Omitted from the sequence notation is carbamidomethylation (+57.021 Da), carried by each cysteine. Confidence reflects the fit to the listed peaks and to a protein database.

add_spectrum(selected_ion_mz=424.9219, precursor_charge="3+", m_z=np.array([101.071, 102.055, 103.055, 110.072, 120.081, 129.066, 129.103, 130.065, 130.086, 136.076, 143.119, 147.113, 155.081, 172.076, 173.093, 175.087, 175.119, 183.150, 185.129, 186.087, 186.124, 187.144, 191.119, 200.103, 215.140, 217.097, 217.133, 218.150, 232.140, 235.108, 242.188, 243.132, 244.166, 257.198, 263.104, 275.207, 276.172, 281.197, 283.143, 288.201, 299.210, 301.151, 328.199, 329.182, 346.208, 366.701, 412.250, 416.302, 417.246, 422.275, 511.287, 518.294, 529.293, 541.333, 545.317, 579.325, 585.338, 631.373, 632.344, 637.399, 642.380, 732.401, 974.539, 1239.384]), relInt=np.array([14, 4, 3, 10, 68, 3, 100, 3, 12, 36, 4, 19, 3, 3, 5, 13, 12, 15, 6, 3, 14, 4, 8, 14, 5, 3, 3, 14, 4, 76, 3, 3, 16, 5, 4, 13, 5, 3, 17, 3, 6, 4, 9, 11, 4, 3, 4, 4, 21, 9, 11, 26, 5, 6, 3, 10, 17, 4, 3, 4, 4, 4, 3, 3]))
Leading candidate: LGKLETLTAQAK
Conf.: firm
Mods: none
Calculated mass: 1271.7449 Da
Precursor error: -0.8 ppm
Intensity explained: 36%
Source protein: Ribosome biogenesis protein BRX1 (NCU01524, Q1K5J6)
Residues: 301-312
Protein's organism: Neurospora crassa
Measured neutral mass: 1271.744 Da
Peaks accounted for: 101.07: Imm-Q; 102.06: Imm-E; 129.10: y1-H2O+; 130.09: y1-NH3+; 143.12: a2+; 147.11: y1+; 218.15: y2+; 281.20: b3-H2O+; 299.21: b3+; 328.20: y3-H2O+; 329.18: y3-NH3+; 346.21: y3+; 417.25: y4+; 518.29: y5+; 541.33: b5+; 631.37: y6+; 642.38: b6+; 974.54: y9+

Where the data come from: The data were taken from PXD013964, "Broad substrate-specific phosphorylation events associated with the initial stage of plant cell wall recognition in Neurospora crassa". Organism: Neurospora crassa. Sample conditions: strain: FGSC 2489; genotype: wild type; medium: Vogel's salts, pre-grown on 2% sucrose; treatment: cellobiose; dose: 0.5%; time: 2 minute. Enzymatic digestion was performed using trypsin. The spectra were recorded on Q Exactive.